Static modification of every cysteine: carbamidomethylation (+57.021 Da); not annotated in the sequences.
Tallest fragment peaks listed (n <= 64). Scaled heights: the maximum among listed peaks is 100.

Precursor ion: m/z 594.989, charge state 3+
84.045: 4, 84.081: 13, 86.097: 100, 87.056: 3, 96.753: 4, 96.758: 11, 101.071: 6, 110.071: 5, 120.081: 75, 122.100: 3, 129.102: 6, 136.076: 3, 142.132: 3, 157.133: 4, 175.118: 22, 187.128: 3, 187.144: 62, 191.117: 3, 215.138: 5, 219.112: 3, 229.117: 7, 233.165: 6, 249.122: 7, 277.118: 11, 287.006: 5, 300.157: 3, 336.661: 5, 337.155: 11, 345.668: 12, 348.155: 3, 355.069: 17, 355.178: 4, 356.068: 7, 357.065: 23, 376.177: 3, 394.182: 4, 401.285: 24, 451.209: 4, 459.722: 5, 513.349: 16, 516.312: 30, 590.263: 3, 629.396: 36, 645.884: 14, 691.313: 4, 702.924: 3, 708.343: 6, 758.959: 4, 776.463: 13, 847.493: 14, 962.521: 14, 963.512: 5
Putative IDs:
1. QQHVNTLDAFLDLIR (99%)
Modifications: none | Formula: C79H127N23O24 | Theoretical neutral mass: 1781.9424 Da | Share of listed intensity explained: 70% | Bonds covered: 9 of 14 | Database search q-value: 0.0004 | Order taken from the database: Q1-H3, V4-T6
Peak identities: 84.05 is immonium Q-NH3; 86.10 is immonium L/I; 87.06 is immonium N; 101.07 is a1; 110.07 is immonium H; 120.08 is immonium F; 175.12 is y1; 187.14 is int. TL-CO; 191.12 is int. AF-CO; 215.14 is int. TL; 219.11 is int. AF; 229.12 is int. LD; 300.16 is int. LDA; 345.67 is b6-H2O(2+); 394.18 is b3; 401.29 is y3; 459.72 is b8-H2O(2+); 516.31 is y4; 590.26 is b5-NH3; 629.40 is y5; 691.31 is b6-NH3; 708.34 is b6; 776.46 is y6; 847.49 is y7; 962.52 is y8

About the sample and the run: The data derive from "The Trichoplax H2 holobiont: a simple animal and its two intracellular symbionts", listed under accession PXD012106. This one is from Trichoplax sp. H2. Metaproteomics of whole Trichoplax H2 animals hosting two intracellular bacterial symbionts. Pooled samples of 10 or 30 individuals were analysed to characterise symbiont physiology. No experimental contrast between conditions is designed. Recorded for this sample: material: whole animals. The protease used was trypsin. How were the spectra acquired? On Q Exactive, using HCD.